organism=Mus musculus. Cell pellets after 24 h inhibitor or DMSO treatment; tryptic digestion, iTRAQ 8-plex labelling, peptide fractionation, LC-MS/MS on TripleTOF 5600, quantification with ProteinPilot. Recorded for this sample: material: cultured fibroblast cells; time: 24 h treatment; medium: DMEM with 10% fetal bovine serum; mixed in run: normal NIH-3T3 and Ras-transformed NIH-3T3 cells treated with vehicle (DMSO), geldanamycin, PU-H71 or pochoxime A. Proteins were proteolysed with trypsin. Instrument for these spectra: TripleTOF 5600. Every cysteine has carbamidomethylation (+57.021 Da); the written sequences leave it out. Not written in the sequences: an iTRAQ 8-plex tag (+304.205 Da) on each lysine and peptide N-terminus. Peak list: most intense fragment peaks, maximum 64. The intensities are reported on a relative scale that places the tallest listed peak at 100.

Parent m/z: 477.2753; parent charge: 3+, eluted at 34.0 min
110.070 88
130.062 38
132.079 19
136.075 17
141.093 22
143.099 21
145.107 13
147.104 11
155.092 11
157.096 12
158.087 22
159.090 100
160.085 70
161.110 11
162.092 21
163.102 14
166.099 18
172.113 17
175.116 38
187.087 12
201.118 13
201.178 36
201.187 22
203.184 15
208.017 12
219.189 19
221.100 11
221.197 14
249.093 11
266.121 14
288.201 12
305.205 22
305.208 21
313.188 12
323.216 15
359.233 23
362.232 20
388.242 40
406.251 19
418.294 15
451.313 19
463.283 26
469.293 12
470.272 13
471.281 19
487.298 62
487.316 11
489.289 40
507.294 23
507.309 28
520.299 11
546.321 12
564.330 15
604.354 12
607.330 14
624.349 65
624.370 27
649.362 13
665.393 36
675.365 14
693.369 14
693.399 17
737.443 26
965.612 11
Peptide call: TTWLHQALR, secure, 99%
PTMs: only the fixed ones; Share of listed intensity explained: 42%; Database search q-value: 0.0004; From protein: C-terminal-binding protein 1 (Ctbp1, O88712); Location: 143-151; Taxon: Mus musculus; Order not shown by the fragments: T1-T2
Assignments: imm. H 110.070 | imm. W 159.090 | y1 175.116 | HQ internal 266.121 | y2 288.201 | QAL internal 313.188 | y3 359.233 | y4-NH3 470.272 | precursor-H2O(3+) 471.281 | y4 487.298 | b2-H2O 489.289 | b2 507.309 | y5-NH3 607.330 | y5 624.349 | a3 665.393 | b3-H2O 675.365 | b3 693.399 | y6 737.443